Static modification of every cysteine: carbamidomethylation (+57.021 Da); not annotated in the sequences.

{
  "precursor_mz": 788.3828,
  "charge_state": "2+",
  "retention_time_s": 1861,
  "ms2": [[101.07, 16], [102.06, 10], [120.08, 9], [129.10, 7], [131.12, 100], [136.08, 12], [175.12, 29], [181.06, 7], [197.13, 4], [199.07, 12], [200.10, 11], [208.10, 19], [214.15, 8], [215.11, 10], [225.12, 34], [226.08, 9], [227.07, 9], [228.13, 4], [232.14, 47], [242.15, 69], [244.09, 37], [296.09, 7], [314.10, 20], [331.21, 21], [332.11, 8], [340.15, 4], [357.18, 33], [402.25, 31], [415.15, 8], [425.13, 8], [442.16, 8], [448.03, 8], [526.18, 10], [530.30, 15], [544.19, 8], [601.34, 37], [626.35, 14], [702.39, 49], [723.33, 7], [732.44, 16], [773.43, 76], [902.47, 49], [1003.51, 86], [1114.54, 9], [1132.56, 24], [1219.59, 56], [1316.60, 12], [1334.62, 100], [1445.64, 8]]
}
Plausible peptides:
1) LQDSETEATAQAVGR	99%
Elemental formula: C63H106N20O27 | Mass error: -1.6 ppm | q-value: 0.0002 | Observed mass: 1574.751 Da | Residues whose order the peaks leave open: L1-Q2
Peaks accounted for: 101.07 is Q immonium | 102.06 is E immonium | 175.12 is y1 | 200.10 is int. AQ | 214.15 is a2 | 215.11 is y2-NH3 | 225.12 is b2-NH3 | 228.13 is int. AVG | 232.14 is y2 | 242.15 is b2 | 244.09 is int. QD | 314.10 is int. DSE-H2O | 331.21 is y3 | 332.11 is int. DSE | 340.15 is b3-NH3 | 357.18 is b3 | 402.25 is y4 | 530.30 is y5 | 601.34 is y6 | 702.39 is y7 | 723.33 is y14-NH3(2+) | 773.43 is y8 | 902.47 is y9 | 1003.51 is y10 | 1114.54 is y11-H2O | 1132.56 is y11 | 1219.59 is y12 | 1316.60 is y13-H2O | 1334.62 is y13 | 1445.64 is y14-NH3

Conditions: Sample origin: Synechococcus elongatus PCC 7942 = FACHB-805. Sample conditions: strain: PCC 7942; material: isolated thylakoid membranes; genotype: wild type; medium: BG11; treatment: growth light (40 µmol photons m-2 s-1); time: 14 days. Proteins were subjected to digestion with trypsin. Acquired on Q Exactive.